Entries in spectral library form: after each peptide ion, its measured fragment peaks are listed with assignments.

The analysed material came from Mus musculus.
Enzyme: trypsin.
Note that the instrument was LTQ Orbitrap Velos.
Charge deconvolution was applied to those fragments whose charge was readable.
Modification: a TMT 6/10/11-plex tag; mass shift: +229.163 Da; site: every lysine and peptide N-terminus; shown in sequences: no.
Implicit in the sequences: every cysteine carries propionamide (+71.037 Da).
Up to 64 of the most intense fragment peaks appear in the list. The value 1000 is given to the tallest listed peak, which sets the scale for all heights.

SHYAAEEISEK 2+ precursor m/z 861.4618
106.115; 19,
110.072; 56 = imm. H,
112.986; 19,
120.082; 25,
136.077; 74 = imm. Y,
149.996; 24,
157.134; 26,
176.160; 29,
188.161; 23,
188.294; 21,
230.172; 383 = tag ion,
260.011; 21,
273.137; 26 = int(HY-CO),
283.147; 77,
301.133; 35 = int(HY),
317.205; 179 = b1,
376.278; 152 = y1,
392.359; 28,
426.272; 93 = a2,
428.675; 24,
436.253; 59 = b2-H2O,
454.265; 287 = b2,
505.322; 59 = y2,
589.337; 88 = a3,
592.355; 212 = y3,
600.646; 22,
617.329; 203 = b3,
647.580; 20,
688.366; 158 = b4,
705.443; 87 = y4,
745.155; 23,
759.408; 71 = b5,
782.892; 20,
834.484; 82 = y5,
852.466; 81 = parent-H2O^2+,
852.949; 32 = parent-NH3^2+,
888.444; 118 = b6,
949.770; 25,
963.530; 111 = y6,
989.511; 43,
1017.488; 188 = b7,
1034.568; 174 = y7,
1105.606; 239 = y8,
1130.587; 60 = b8,
1136.930; 23,
1251.350; 27,
1268.658; 169 = y9,
1327.962; 24,
1347.640; 36,
1493.776; 31,
1536.839; 23,
1564.795; 622,
1721.924; 1000 = parent
Estimated probability: 0.99

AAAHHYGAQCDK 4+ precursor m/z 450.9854
101.071; 120 = imm. Q,
103.287; 31,
104.017; 235,
105.309; 34,
106.032; 44,
110.072; 105 = imm. H,
117.890; 34,
147.059; 508,
151.928; 37,
163.649; 32,
177.460; 33,
230.171; 241 = tag ion,
247.296; 41,
276.057; 76,
279.920; 36,
292.142; 31,
311.403; 31,
320.178; 37,
330.273; 99,
333.179; 94 = y3^2+,
336.848; 50 = b8^3+,
342.524; 115,
342.853; 35,
345.207; 40,
370.200; 73,
376.278; 937 = y1,
379.531; 75 = b9^3+,
388.217; 38,
426.742; 39,
436.655; 32,
440.884; 48,
490.766; 82,
491.307; 1000 = y2,
510.643; 39,
531.815; 34,
545.318; 153,
548.334; 42,
569.794; 84,
580.342; 192 = b4,
581.806; 60,
646.433; 36,
665.353; 589 = y3,
674.721; 40,
676.057; 46,
717.400; 146 = b5,
721.956; 44,
745.886; 42,
763.886; 73,
795.138; 64,
880.468; 110 = b6,
902.312; 39,
937.486; 427 = b7,
970.604; 41,
1008.526; 856 = b8,
1025.553; 291,
1076.813; 87,
1108.588; 121 = a9,
1136.586; 646 = b9,
1188.575; 54,
1202.972; 71,
1225.194; 61,
1265.614; 66,
1303.607; 41,
1520.406; 36
Estimated probability: 0.99

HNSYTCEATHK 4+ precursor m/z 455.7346
110.072; 207 = imm. H,
136.076; 475 = imm. Y,
139.994; 135,
163.584; 120,
202.083; 135 = int(NS),
207.219; 112,
241.141; 500 = b2^2+,
245.108; 157,
250.849; 136,
257.173; 362 = y2^2+,
270.658; 257,
275.651; 329 = b3-H2O^2+,
284.657; 1000 = b3^2+,
291.208; 166,
299.160; 168,
315.919; 130,
327.159; 117,
343.200; 160,
343.681; 396,
347.407; 118,
347.445; 117,
363.861; 188 = y7^3+,
367.230; 471 = b1,
376.280; 290 = y1,
457.717; 137,
482.541; 154,
506.859; 136,
513.337; 234 = y2,
562.501; 133,
568.309; 196 = b3,
615.386; 151,
635.173; 126,
670.347; 209,
684.332; 151,
746.273; 136,
840.287; 219,
842.505; 150,
843.412; 233,
908.426; 130,
935.653; 246,
961.658; 182,
970.303; 261,
988.513; 532 = y6,
993.435; 258,
1089.566; 915 = y7,
1147.417; 155,
1252.626; 562 = y8,
1279.408; 190,
1279.873; 148,
1318.095; 130,
1359.873; 805,
1373.168; 169,
1424.347; 160,
1516.838; 157,
1517.065; 153,
1801.921; 147,
1819.934; 467 = parent
Estimated probability: 0.99

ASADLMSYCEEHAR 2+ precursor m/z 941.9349
110.071; 517 = imm. H,
113.985; 45,
136.075; 73 = imm. Y,
147.059; 110,
175.119; 467 = y1,
175.156; 39,
176.160; 45,
188.159; 128,
209.104; 66 = int(HA),
230.170; 765 = tag ion,
246.155; 110 = y2,
249.099; 75 = int(EH-H2O),
267.110; 49 = int(EH),
273.212; 304 = a1,
274.104; 37 = int(SAD),
301.208; 333 = b1,
326.232; 36,
360.246; 77 = a2,
366.189; 233 = y3-NH3,
383.215; 366 = y3,
388.240; 214 = b2,
403.153; 35,
431.281; 80 = a3,
433.143; 40 = int(CEE),
459.278; 86 = b3,
495.229; 44 = y4-NH3,
512.258; 239 = y4,
569.493; 37,
574.304; 862 = b4,
641.297; 57 = y5,
687.387; 276 = b5,
798.315; 55 = y6-NH3,
815.345; 75 = y6,
818.429; 169 = b6,
819.443; 50,
825.519; 58,
826.504; 136,
843.526; 1000,
861.533; 66,
887.447; 70 = b7-H2O,
905.461; 164 = b7,
911.911; 35,
933.420; 90 = parent-NH3^2+,
933.949; 43,
978.401; 45 = y7,
1065.444; 120 = y8,
1066.466; 39,
1068.517; 76 = b8,
1196.489; 139 = y9,
1197.462; 48,
1242.586; 42 = b9,
1309.568; 619 = y10,
1371.598; 132 = b10,
1424.587; 122 = y11,
1495.632; 50 = y12,
1500.652; 149 = b11,
1565.641; 44 = y13-NH3,
1582.643; 152 = y13,
1583.698; 95,
1653.718; 76,
1654.669; 46,
1708.735; 69 = b13,
1725.736; 822,
1882.865; 511 = parent
Estimated probability: 0.99

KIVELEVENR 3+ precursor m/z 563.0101
112.889; 19,
120.129; 20,
125.255; 17,
145.613; 20,
158.214; 18,
175.120; 26 = y1,
187.903; 16,
188.117; 19,
189.235; 16,
195.395; 16,
202.629; 18,
206.876; 17,
237.303; 16,
256.848; 16,
288.026; 17,
289.165; 68 = y2,
294.454; 18,
350.764; 24 = b2^2+,
400.294; 27 = b3^2+,
490.769; 16,
515.792; 19,
554.808; 19,
585.879; 52 = b6^2+,
586.371; 22,
588.194; 17,
635.420; 36 = b7^2+,
635.914; 24,
699.939; 105 = b8^2+,
718.761; 20,
722.879; 20,
751.287; 19,
811.049; 18,
835.949; 20,
839.304; 23,
1082.939; 18,
1529.902; 188,
1669.015; 29,
1687.027; 1000 = parent
Estimated probability: 0.99